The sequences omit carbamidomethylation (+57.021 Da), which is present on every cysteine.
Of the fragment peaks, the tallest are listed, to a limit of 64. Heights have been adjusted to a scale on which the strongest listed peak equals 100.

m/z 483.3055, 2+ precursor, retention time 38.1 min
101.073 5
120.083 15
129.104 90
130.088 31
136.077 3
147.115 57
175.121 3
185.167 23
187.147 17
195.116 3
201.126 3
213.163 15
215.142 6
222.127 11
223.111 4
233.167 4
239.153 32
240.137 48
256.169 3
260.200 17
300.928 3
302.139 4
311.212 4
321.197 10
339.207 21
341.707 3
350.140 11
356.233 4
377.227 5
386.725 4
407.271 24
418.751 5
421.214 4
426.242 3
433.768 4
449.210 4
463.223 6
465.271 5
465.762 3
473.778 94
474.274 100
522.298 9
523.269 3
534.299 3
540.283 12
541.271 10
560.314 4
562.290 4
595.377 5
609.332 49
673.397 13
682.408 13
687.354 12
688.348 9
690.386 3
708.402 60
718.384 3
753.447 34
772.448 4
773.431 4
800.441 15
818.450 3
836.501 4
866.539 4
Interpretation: VLASLGHIR
Confidence in the match: strong
Mods: none | Mass error: +15.2 ppm | Matched intensity: 11% | Cleavages seen: 5 of 8 | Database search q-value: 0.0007 | From protein: DNA topoisomerase 1 (topA, A0AAW9K402) | Organism: Carnobacterium maltaromaticum | Precursor neutral mass: 964.596 Da
Fragment ions: y1 175.121, a2 185.167, b2 213.163, y6²⁺ 341.707, y7²⁺ 377.227, y8²⁺ 433.768, y5 595.377, y6 682.408, y7 753.447, y8 866.539

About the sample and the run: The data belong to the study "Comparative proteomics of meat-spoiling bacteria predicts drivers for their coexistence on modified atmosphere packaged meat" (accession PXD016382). Experimental condition: material: bacterial cells; medium: meat simulation medium; time: exponential growth phase. Proteolysis: trypsin. Measured on Q Exactive HF-X (HCD).